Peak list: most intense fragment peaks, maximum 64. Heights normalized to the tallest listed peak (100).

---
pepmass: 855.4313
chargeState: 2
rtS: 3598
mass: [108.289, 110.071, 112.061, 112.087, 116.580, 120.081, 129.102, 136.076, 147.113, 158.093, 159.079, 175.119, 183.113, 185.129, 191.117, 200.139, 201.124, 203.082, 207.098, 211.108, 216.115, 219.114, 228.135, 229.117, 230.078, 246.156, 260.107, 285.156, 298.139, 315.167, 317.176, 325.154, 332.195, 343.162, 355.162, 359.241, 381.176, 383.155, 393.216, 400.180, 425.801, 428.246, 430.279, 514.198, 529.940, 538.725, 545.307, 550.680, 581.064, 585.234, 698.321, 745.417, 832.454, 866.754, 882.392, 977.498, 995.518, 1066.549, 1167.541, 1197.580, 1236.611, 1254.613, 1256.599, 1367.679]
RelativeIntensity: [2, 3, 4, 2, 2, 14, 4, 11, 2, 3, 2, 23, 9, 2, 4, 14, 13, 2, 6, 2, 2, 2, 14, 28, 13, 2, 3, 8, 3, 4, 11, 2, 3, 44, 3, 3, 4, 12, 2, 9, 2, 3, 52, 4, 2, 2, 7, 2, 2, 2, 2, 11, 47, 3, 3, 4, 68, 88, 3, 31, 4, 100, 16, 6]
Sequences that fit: {"IDNLGMAYSSIDALAR": "99%"}
Mods: none
Calculated mass: 1708.8454 Da
From protein: M18 family aminopeptidase (TPE_0818, S6A870)
Precursor neutral mass: 1708.848 Da
Residues whose order the peaks leave open: I1-D2, S10-I11
What each peak is: 112.087 imm. R-17, 136.076 imm. Y, 158.093 y1-17, 175.119 y1, 185.129 internal-AL, 200.139 internal-NL-28, 201.124 a2, 211.108 b2-18, 228.135 internal-NL, 229.117 b2, 230.078 internal-DN, 246.156 y2, 260.107 internal-GMA, 285.156 internal-NLG, 315.167 a3, 325.154 b3-18, 343.162 b3, 359.241 y3, 400.180 internal-DNLG, 430.279 y4, 545.307 y5, 698.321 b7-17, 745.417 y7, 832.454 y8, 977.498 y9-18, 995.518 y9, 1066.549 y10, 1197.580 y11, 1236.611 y12-18, 1254.613 y12, 1367.679 y13

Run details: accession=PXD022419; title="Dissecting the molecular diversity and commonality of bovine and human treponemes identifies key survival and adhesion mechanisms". Experimental condition: organism: Treponema pedis; material: cell pellet. Protein cleavage by trypsin. The peptides were measured on Q Exactive.